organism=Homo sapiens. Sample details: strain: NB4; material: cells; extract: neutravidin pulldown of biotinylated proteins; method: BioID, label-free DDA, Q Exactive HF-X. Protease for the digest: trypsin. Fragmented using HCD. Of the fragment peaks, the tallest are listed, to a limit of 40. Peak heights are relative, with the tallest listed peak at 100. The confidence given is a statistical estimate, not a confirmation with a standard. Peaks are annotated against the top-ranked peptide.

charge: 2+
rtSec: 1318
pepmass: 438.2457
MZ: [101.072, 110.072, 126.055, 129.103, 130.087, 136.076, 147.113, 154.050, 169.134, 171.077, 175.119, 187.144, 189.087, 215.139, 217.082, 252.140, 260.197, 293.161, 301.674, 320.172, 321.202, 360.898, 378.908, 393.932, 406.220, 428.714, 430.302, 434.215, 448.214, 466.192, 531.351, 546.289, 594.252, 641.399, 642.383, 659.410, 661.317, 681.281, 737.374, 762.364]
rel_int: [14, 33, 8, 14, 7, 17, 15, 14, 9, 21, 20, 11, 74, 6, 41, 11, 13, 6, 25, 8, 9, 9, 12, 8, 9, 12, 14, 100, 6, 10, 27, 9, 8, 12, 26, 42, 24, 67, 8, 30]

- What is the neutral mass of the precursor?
  The m/z less the proton mass (1.00728), all multiplied by 2, is 874.477 Da.

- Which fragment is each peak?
  y1 147.113, y2 260.197, y4 430.302, y5 531.351, y6 659.410, b2 217.082, y1-H2O 129.103, y1-NH3 130.087, y6-H2O 641.399, y6-NH3 642.383, y6-H2O 2+ 321.202, a2 189.087, imm(Q) 101.072

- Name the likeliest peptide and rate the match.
  SEQTGLLK - near certain

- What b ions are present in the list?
  b2.

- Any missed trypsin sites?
  Zero missed sites.

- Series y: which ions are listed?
  y1, y2, y4, y5 and y6.

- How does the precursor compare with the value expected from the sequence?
  Since the calculated m/z is 438.2453, the error works out to +1.0 ppm.